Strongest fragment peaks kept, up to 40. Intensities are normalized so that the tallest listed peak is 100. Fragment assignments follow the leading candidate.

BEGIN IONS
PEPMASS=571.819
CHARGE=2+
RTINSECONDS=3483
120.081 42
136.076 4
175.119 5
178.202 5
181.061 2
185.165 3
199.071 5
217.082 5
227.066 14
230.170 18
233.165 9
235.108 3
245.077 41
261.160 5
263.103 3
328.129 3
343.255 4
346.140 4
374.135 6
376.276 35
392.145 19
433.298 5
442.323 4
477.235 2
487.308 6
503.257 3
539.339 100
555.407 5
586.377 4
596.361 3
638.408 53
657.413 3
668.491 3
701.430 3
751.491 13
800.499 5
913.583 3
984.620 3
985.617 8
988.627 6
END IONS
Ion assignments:
120.081 imm(F)
136.076 imm(Y)
217.082 a2
227.066 b2-18
230.170 intact tag
233.165 internal FL-28
235.108 internal DF-28
245.077 b2
261.160 internal FL
263.103 internal DF
374.135 b3-18
376.276 y1
392.145 b3
539.339 y2
638.408 y3
751.491 y4
Sequences that fit: {"EDFLVYK[TMT6plex]": "99%"}
Chemical formula: C52[13C]4H84N9[15N]O15
Theoretical neutral mass: 1141.6222 Da
Bonds covered: 5 of 6
Protein match: Golgi integral membrane protein 4 (Golim4, Q8BXA1)
Taxon: Mus musculus
Measured neutral mass: 1141.623 Da
Residues the ladder does not order: E1-D2

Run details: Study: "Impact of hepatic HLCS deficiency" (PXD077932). Biological source: Mus musculus. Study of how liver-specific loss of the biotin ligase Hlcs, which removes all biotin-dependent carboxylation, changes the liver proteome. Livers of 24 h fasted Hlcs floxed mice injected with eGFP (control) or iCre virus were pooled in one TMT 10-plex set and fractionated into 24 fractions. Digestion: trypsin. How were the spectra acquired? On Orbitrap Fusion Lumos, using HCD.